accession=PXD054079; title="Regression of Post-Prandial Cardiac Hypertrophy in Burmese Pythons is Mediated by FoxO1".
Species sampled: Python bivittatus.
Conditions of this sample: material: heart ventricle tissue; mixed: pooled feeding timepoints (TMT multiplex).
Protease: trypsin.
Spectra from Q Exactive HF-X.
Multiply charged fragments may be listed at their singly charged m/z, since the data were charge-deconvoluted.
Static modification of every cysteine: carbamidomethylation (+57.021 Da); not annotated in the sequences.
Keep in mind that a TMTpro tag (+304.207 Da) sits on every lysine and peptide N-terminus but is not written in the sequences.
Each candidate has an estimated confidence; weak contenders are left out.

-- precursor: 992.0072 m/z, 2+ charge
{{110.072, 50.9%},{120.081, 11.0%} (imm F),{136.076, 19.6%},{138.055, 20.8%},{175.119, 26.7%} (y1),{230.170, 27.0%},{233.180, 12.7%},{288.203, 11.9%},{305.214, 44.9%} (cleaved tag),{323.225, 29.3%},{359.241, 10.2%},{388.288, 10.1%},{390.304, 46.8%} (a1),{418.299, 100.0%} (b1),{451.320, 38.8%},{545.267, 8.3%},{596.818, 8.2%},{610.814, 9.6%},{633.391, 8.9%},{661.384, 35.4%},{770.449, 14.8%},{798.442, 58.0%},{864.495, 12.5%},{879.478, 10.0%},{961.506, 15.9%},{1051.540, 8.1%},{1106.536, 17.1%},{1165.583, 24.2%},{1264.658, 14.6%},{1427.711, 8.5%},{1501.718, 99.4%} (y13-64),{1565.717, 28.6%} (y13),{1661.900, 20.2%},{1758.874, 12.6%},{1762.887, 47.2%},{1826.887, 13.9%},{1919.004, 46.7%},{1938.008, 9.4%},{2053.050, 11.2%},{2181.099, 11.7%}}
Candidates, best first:
1. IPGNWFQM[Oxidation]VSAQER (0.60)
Observed mass: 1982.000 Da